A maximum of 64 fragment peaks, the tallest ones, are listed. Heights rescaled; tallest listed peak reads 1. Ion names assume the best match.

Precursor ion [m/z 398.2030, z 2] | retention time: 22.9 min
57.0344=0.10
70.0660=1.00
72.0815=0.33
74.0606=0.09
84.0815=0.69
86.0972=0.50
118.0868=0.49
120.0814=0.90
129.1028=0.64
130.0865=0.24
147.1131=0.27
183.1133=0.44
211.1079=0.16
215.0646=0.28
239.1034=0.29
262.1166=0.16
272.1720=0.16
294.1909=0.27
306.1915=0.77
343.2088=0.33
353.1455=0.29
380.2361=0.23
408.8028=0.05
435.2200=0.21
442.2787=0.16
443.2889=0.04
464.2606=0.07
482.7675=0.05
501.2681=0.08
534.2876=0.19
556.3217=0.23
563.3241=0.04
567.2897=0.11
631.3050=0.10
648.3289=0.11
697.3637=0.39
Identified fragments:
* 147.1131 = y(1) +K
* 435.2200 = y(5)
* 534.2876 = y(6) +V
* 648.3289 = y(7) +N
* 262.1166 = b(2) +FN
* 129.1028 = y(1)-H2O
* 130.0865 = y(1)-NH3
* 631.3050 = y(7)-NH3
* 72.0815 = imm V
* 84.0815 = imm K-NH3
* 120.0814 = imm F
Candidates:
* FNVSSGGK (0.98)
PTMs: none; Theoretical neutral mass: 794.3923 Da; Backbone bonds with an ion: 4 of 7; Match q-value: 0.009; Protein: Obg-like ATPase 1 (PF3D7_0722400, Q8IBM9); Residues: 385-392; Taxon: Plasmodium falciparum; Precursor neutral mass: 794.391 Da; Order not fixed by the main ion series: S4-G7

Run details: Species sampled: Plasmodium falciparum 3D7. Proteins were cut into peptides with trypsin. The mass spectrometer used was Q Exactive HF-X, with HCD as the fragmentation method.